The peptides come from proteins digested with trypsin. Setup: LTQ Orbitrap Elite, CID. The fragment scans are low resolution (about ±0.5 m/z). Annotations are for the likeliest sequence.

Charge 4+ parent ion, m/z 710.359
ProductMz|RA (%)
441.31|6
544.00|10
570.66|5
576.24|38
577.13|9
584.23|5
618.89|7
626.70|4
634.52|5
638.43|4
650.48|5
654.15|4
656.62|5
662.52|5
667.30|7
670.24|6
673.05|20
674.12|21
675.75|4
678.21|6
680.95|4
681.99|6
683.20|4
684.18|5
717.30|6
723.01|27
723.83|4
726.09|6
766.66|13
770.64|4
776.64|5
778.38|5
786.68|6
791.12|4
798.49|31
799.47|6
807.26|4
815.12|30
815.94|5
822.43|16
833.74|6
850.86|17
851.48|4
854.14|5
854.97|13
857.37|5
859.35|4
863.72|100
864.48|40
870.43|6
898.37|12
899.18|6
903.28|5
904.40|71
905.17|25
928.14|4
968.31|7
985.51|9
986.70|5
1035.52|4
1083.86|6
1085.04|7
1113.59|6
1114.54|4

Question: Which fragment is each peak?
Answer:
  544.00 b5 or y14^3
  576.24 y15^3
  673.05 b6 or b19^3
  723.01 y19^3
  766.66 y13^2
  798.49 y21^3
  815.12 y14^2
  822.43 y6
  850.86 y23^3
  857.37 b8
  863.72 y15^2
  904.40 y24^3
  985.51 b9
  986.70 b9 13C
  1113.59 b10
  1114.54 b10 13C

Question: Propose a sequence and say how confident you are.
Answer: KC[Carbamidomethyl]SAPEPSQKPPGKPC[Carbamidomethyl]PGLAYEQRR
Confidence: almost certain

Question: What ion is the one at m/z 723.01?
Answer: m/z 723.01, ion y19^3, the last 19 residues (PSQKPPGKPCPGLAYEQRR), charge 3+.

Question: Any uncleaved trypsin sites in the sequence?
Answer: The sequence shows 2: after K1 and R24.

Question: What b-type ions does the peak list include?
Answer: b8, b9 and b10.

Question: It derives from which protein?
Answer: Properdin (CFP, P27918), residues 223 to 247.